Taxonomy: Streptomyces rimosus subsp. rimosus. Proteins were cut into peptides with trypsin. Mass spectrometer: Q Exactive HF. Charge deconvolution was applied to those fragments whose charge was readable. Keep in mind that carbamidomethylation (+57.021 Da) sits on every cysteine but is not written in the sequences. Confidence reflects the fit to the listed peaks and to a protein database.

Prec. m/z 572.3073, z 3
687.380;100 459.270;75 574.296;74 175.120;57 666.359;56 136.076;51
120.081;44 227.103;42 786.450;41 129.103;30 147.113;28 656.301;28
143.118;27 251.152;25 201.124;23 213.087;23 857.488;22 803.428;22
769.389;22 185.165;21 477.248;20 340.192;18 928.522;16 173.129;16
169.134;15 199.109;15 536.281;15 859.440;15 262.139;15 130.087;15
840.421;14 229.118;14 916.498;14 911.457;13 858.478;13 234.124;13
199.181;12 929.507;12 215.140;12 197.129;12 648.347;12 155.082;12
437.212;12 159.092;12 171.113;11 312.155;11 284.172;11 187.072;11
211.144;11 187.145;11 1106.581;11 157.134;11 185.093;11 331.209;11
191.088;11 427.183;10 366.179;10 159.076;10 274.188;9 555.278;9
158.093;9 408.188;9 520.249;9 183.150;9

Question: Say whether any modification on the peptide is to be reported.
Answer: No modification to report.

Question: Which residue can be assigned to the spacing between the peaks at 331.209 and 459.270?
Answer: With a residue mass of 128.059, glutamine (Q) matches the gap of 128.061.

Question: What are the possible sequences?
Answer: AGTGTGTGALAAVIDQGVR (prob. 99%)

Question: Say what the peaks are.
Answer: 158.093 = y(1)-NH3, 175.120 = y(1), 274.188 = y(2), 331.209 = y(3), 459.270 = y(4), 574.296 = y(5), 656.301 = b(9)-H2O, 687.380 = y(6), 769.389 = b(10)-H2O, 786.450 = y(7), 840.421 = b(11)-H2O, 857.488 = y(8), 911.457 = b(12)-H2O, 928.522 = y(9)

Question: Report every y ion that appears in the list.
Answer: y1, y2, y3, y4, y5, y6, y7, y8 and y9.

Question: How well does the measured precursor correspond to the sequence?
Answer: The error is -0.5 ppm relative to the theoretical m/z of 572.3076.

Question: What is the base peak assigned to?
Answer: You are looking at y(6) at m/z 687.380, which corresponds to the last 6 residues (IDQGVR), charge 1+.

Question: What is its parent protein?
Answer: Tyrocidine synthase 3 (tycC3, A0ABY3YY77), residues 638 to 656.